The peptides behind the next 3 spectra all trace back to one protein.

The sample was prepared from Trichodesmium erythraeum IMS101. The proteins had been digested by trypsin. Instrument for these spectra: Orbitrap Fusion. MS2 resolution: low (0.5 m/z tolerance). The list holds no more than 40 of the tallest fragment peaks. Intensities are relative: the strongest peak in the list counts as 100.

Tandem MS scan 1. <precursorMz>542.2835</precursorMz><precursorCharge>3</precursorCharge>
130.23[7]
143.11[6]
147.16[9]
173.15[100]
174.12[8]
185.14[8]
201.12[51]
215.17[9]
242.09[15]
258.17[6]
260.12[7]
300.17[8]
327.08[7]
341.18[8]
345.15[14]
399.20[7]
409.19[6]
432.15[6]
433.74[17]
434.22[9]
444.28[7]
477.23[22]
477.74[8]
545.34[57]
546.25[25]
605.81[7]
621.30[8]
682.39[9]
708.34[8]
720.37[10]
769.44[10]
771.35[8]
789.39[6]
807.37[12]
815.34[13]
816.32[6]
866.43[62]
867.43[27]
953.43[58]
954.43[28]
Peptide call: SLVDSGISPSHPAMVK
Confidence in the match: almost certain
Fragment ions: y1 (147.16) | y5 (545.34) | y6 (682.39) | y7 (769.44) | y8 (866.43) | y8^2 (433.74) | y9 (953.43) | y9^2 (477.23) | y12^2 (605.81) | b2 (201.12) | b3 (300.17) | a2 (173.15) | y5 isotope (546.25) | y8 isotope (867.43) | y9 isotope (954.43)

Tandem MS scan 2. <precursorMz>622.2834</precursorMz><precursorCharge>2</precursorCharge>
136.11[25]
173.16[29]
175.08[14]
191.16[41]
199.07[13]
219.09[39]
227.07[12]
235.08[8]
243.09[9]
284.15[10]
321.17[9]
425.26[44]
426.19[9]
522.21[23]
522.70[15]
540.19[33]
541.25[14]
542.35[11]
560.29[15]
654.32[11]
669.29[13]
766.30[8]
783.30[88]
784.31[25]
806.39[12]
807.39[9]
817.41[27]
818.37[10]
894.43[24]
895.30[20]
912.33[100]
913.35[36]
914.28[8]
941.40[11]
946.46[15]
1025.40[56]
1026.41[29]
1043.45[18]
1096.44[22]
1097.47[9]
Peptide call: FAIENEDSYR
Confidence in the match: almost certain
Fragment ions: y1 (175.08) | y3 (425.26) | y4 (540.19) | y5 (669.29) | y6 (783.30) | y7 (912.33) | y8 (1025.40) | y9 (1096.44) | b2 (219.09) | y2-17 (321.17) | y4-18 (522.21) | y6-17 (766.30) | a2 (191.16) | immonium Y (136.11) | y3 isotope (426.19) | y4 isotope (541.25) | y6 isotope (784.31) | y7 isotope (913.35) | y8 isotope (1026.41) | y9 isotope (1097.47)

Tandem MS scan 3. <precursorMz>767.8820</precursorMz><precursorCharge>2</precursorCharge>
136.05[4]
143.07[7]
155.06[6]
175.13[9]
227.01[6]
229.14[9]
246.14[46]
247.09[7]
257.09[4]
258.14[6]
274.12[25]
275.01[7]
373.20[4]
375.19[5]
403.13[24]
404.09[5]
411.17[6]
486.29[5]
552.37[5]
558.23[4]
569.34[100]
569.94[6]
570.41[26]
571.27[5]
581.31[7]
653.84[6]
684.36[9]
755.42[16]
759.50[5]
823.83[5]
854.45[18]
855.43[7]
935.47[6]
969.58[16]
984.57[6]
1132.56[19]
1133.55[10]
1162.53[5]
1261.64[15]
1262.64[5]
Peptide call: C(cam)LEYDVADPVVVR
Confidence in the match: almost certain
Fragment ions: y1 (175.13) | y3 (373.20) | y5 (569.34) | y6 (684.36) | y7 (755.42) | y8 (854.45) | y9 (969.58) | y10 (1132.56) | y11 (1261.64) | b3 (403.13) | b10 (1162.53) | y5-17 (552.37) | a2 (246.14) | a3 (375.19) | b2 or y2 (274.12) | immonium Y (136.05) | b3 isotope (404.09) | y8 isotope (855.43) | y10 isotope (1133.55) | y11 isotope (1262.64)

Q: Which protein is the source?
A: Squalene-hopene cyclase (Tery_0727, Q118B5).

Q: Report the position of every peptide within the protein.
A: CLEYDVADPVVVR (272-284), FAIENEDSYR (292-301), SLVDSGISPSHPAMVK (318-333).

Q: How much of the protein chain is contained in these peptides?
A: Of 632 residues, they cover 39 (6%).